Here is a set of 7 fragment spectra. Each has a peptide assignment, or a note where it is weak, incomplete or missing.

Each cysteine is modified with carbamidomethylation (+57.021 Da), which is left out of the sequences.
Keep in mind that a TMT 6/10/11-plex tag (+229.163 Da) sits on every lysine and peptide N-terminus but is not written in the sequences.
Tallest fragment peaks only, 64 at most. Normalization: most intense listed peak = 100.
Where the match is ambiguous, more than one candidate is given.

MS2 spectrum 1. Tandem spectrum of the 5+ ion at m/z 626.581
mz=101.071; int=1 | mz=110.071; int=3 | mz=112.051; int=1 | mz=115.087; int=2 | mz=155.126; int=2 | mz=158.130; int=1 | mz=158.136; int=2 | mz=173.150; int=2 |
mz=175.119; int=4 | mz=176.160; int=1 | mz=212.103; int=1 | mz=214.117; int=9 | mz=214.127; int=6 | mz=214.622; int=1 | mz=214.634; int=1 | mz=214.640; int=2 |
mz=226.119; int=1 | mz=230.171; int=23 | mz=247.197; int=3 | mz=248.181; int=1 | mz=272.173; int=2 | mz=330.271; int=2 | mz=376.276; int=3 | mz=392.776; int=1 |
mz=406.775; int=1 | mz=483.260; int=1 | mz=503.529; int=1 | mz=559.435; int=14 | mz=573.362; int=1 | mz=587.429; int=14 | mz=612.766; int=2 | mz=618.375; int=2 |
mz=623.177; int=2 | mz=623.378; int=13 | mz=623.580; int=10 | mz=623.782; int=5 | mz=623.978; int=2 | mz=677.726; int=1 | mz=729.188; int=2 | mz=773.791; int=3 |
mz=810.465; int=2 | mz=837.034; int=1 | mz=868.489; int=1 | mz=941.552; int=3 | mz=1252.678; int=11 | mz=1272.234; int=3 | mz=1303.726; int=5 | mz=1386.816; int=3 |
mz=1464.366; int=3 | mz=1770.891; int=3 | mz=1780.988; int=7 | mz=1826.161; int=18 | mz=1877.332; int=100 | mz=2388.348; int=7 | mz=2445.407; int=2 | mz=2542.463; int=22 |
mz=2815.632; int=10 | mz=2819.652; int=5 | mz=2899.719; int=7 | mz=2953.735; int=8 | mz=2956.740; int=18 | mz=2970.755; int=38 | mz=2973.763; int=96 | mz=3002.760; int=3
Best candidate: KPQSSSTEPARKPGQKEK
ID confidence: fairly high
Runners-up: nothing close
Intensity explained: 20%
Peak assignments: 101.071 (imm(Q)); 230.171 (tag ion); 376.276 (y1); 406.775 (b3^2); 559.435 (a1); 587.429 (b1); 623.177 (prec-NH3^5); 1303.726 (b8); 1826.161 (y10); 2445.407 (y16); 2542.463 (y17)

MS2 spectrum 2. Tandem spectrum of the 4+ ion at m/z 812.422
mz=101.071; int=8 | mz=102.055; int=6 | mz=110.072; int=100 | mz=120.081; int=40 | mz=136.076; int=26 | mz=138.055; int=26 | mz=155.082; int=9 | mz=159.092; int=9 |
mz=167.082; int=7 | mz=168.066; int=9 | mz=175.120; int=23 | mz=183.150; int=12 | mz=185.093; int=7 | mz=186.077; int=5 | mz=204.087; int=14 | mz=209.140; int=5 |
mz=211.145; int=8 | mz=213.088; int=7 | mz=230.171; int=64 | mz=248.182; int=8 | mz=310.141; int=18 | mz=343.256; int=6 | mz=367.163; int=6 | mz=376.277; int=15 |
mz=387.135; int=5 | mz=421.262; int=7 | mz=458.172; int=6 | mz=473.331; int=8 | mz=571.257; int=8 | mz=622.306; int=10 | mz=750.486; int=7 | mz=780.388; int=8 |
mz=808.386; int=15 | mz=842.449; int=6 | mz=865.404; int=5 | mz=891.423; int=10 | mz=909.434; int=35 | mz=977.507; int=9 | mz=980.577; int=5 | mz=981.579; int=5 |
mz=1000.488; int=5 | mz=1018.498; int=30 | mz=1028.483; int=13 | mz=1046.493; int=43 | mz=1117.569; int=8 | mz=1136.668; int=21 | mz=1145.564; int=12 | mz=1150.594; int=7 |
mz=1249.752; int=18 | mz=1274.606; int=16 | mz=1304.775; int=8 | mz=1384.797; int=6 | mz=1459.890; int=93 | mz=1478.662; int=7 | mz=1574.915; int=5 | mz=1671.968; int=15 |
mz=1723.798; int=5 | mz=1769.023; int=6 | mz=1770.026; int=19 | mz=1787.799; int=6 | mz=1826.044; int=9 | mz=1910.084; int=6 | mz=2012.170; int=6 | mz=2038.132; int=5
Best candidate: unassigned

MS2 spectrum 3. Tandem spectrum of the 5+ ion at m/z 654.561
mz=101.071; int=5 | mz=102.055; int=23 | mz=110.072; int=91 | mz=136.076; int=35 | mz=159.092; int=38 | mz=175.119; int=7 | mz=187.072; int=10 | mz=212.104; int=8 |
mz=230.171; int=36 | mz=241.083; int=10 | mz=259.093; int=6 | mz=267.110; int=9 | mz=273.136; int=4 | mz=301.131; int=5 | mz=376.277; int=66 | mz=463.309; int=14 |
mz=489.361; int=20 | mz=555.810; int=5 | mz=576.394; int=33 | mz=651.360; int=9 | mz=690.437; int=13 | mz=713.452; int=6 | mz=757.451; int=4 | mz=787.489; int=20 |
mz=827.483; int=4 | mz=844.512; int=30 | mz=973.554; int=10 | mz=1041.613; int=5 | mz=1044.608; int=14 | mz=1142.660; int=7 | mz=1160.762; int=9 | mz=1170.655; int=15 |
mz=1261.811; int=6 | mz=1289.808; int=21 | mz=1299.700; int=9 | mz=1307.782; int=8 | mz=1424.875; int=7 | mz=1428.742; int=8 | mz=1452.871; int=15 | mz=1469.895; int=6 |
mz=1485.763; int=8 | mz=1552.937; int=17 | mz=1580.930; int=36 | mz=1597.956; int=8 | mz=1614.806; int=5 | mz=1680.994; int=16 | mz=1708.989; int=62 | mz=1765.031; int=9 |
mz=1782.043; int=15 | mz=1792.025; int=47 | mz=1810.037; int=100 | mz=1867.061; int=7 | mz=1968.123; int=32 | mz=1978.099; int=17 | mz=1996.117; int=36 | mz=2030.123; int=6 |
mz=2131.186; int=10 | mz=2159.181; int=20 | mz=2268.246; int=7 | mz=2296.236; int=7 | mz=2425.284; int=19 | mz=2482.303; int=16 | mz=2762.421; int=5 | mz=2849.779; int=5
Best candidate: KSKEEYQQTWYHEGPNSLK
ID confidence: high
Runners-up: nothing close
Intensity explained: 86%
Peak assignments: 101.071 (imm(Q)); 102.055 (imm(E)); 110.072 (imm(H)); 136.076 (imm(Y)); 159.092 (imm(W)); 187.072 (internal EG); 212.104 (internal PN); 230.171 (tag ion); 241.083 (internal EE-H2O); 259.093 (internal EE); 267.110 (internal HE); 273.136 (internal YH-CO); 301.131 (internal YH); 376.277 (y1); 489.361 (y2); 555.810 (y8^2); 576.394 (y3); 690.437 (y4); 787.489 (y5); 827.483 (y6-NH3); 844.512 (y6); 973.554 (y7); 1160.762 (b4); 1261.811 (a5); 1289.808 (b5); 1424.875 (a6); 1452.871 (b6); 1552.937 (a7); 1580.930 (b7); 1680.994 (a8); 1708.989 (b8); 1782.043 (a9); 1792.025 (b9-H2O); 1810.037 (b9); 1968.123 (a10); 1978.099 (b10-H2O); 1996.117 (b10); 2131.186 (a11); 2159.181 (b11); 2268.246 (a12); 2296.236 (b12); 2425.284 (b13); 2482.303 (b14); 2762.421 (b17-H2O)

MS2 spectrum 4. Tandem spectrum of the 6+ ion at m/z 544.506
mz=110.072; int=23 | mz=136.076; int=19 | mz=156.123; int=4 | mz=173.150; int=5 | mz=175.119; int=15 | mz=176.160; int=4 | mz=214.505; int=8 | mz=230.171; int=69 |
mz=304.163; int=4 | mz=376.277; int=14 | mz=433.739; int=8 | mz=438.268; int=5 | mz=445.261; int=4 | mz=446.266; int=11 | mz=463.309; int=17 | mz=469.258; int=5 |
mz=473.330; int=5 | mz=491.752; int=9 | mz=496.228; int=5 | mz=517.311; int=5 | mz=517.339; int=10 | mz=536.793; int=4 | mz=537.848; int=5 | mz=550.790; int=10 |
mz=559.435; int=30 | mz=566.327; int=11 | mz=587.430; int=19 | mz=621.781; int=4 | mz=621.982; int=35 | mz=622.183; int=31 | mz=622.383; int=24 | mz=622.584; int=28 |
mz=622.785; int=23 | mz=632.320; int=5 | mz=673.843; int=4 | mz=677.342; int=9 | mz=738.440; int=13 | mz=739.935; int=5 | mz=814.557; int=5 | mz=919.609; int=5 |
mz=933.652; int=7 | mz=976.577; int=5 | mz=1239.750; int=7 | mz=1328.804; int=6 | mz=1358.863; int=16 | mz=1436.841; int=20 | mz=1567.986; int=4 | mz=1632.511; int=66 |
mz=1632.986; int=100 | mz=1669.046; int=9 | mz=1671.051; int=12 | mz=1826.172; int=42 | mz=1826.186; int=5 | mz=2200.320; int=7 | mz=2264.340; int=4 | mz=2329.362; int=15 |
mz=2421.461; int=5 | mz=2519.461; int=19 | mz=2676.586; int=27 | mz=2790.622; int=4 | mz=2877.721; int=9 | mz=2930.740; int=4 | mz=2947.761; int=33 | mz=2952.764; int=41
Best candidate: not identified

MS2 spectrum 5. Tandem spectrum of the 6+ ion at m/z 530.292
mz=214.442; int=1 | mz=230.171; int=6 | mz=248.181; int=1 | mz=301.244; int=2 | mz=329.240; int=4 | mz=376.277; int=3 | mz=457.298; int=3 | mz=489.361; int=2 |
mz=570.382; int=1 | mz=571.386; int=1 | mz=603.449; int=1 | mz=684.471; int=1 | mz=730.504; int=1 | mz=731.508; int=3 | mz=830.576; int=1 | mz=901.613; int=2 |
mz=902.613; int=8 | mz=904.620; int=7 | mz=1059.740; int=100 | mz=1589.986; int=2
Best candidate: unidentified

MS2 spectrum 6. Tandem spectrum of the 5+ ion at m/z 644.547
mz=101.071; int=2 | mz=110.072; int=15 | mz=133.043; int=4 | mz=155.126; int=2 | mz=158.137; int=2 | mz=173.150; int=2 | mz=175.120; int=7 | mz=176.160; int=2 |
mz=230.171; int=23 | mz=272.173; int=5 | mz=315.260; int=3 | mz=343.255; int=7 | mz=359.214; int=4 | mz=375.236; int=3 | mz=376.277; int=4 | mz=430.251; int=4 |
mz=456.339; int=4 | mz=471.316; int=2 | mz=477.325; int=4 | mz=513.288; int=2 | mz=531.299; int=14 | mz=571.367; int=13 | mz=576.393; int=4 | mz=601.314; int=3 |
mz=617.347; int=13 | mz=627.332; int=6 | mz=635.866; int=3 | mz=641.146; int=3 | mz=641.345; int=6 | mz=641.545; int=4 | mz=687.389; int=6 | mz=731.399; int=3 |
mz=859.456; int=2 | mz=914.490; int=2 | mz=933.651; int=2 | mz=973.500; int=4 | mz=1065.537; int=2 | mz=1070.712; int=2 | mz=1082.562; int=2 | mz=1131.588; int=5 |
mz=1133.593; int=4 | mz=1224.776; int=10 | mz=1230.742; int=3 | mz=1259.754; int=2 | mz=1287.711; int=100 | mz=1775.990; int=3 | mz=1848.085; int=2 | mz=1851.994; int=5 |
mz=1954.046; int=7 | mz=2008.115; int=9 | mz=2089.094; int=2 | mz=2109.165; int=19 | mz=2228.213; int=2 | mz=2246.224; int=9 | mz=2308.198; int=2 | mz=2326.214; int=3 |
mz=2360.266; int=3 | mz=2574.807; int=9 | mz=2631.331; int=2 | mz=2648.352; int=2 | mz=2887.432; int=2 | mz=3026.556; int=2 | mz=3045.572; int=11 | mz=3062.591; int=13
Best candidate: ILDCQNHTCMKECHKVTK
ID confidence: high
Runners-up: nothing close
Intensity explained: 38%
Peak assignments: 101.071 (imm(Q)); 110.072 (imm(H)); 133.043 (imm(C(cam))); 230.171 (tag ion); 315.260 (a1); 343.255 (b1); 376.277 (y1); 456.339 (b2); 477.325 (y2); 571.367 (b3); 576.393 (y3); 641.146 (prec-NH3^5); 641.345 (prec-NH3^5+i); 641.545 (prec-NH3^5+2i); 731.399 (b4); 859.456 (b5); 933.651 (y4); 973.500 (b6); 1070.712 (y5); 1230.742 (y6); 1848.085 (y9); 2008.115 (y10); 2109.165 (y11); 2228.213 (y12-H2O); 2246.224 (y12); 2360.266 (y13); 2631.331 (y15-NH3); 2648.352 (y15)

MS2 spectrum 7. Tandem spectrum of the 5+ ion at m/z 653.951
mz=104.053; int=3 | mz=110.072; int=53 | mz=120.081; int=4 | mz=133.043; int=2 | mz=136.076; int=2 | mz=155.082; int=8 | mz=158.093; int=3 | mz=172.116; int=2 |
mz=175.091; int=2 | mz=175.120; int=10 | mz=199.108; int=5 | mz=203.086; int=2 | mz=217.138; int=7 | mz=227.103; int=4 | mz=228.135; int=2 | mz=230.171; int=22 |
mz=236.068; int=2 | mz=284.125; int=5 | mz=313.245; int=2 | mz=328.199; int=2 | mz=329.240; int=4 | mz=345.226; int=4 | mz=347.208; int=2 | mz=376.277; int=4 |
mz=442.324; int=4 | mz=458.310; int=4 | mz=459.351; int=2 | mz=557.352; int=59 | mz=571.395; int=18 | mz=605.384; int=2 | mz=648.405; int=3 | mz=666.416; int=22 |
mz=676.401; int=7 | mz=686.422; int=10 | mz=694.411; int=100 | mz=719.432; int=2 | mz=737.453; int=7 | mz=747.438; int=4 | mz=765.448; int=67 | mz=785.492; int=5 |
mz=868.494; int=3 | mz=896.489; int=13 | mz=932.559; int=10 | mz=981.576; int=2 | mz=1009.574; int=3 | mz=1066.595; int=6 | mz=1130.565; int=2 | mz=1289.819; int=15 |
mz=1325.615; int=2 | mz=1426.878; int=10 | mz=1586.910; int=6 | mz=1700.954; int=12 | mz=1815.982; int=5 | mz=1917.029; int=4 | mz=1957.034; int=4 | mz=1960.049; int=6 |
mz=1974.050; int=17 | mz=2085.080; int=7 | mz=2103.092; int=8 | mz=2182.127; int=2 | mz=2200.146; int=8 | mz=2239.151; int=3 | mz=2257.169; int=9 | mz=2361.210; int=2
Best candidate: VLDHAMIGPEGTDNCHKFVDILGLR
ID confidence: high
Runners-up: nothing close
Intensity explained: 93%
Peak assignments: 104.053 (imm(M)); 110.072 (imm(H)); 120.081 (imm(F)); 133.043 (imm(C(cam))); 155.082 (internal GP); 158.093 (y1-NH3); 175.091 (internal AM-CO); 175.120 (y1); 199.108 (internal PE-CO); 203.086 (internal AM); 227.103 (internal PE); 230.171 (tag ion); 284.125 (internal GPE); 328.199 (y3-NH3); 329.240 (b1); 345.226 (y3); 442.324 (b2); 458.310 (y4); 557.352 (b3); 571.395 (y5); 666.416 (a4); 676.401 (b4-H2O); 686.422 (y6); 694.411 (b4); 719.432 (internal KFVD); 737.453 (a5); 747.438 (b5-H2O); 765.448 (b5); 785.492 (y7); 868.494 (a6); 896.489 (b6); 932.559 (y8); 981.576 (a7); 1009.574 (b7); 1066.595 (b8); 1289.819 (y9); 1426.878 (y10); 1586.910 (y11); 1700.954 (y12); 1815.982 (y13); 1917.029 (y14); 1957.034 (y15-NH3); 1974.050 (y15); 2085.080 (y16-H2O); 2103.092 (y16); 2182.127 (y17-H2O); 2200.146 (y17); 2239.151 (y18-H2O); 2257.169 (y18)

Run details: The sample analysed here came from Homo sapiens. The proteins underwent trypsin digestion. The instrument was Q Exactive HF-X. Processing: isotope clusters collapsed and converted to charge 1; other peaks left as measured.